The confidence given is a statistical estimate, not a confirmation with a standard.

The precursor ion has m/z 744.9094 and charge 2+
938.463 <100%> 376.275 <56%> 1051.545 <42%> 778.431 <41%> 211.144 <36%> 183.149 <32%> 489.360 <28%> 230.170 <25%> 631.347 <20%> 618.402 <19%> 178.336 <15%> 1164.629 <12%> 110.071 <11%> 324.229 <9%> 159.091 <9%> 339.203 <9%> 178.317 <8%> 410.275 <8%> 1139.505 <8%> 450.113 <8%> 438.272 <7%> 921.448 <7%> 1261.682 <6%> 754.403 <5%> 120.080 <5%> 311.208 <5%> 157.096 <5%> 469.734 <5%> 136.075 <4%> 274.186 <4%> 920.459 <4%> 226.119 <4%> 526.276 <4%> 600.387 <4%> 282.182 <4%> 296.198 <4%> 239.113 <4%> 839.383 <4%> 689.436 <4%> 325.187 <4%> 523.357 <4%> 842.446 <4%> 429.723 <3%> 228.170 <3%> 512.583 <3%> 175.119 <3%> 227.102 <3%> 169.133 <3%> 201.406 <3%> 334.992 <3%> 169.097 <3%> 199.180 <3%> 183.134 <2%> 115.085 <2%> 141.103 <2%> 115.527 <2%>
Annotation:
- 141.103: internal AP-CO
- 157.096: b2
- 169.097: internal AP
- 183.149: internal PL-CO
- 211.144: internal PL
- 226.119: internal GAP
- 230.170: intact tag
- 282.182: internal APL
- 324.229: internal PLI
- 325.187: b4
- 339.203: internal GAPL
- 376.275: y1
- 410.275: a5
- 438.272: b5
- 450.113: internal C[Carbamidomethyl]C[Carbamidomethyl]E
- 469.734: y5++
- 489.360: y2
- 526.276: y6++
- 600.387: y3-H2O
- 618.402: y3
- 631.347: y8++
- 778.431: y4
- 920.459: y5-H2O
- 938.463: y5
- 1051.545: y6
- 1164.629: y7
- 1261.682: y8
Candidates, best first:
1. VGAPLIC[Carbamidomethyl]C[Carbamidomethyl]EIK[TMT6plex] (near certain, 99%)
Modified residues: carbamidomethylation on C7, carbamidomethylation on C8 and a TMT 6/10/11-plex tag on K11
Calculated mass: 1487.8043 Da
Error: -0.0 ppm
Intensity explained: 78%
Bonds covered: 9 of 10
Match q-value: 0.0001
From protein: Long-chain-fatty-acid--CoA ligase 4 (ACSL4, O60488)
Location: 488-498
Order not fixed by the main ion series: V1-G2

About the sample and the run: The biological material was derived from Homo sapiens. Proteins were cut into peptides with trypsin. For these measurements the instrument was Orbitrap Fusion Lumos and fragmentation was done by HCD.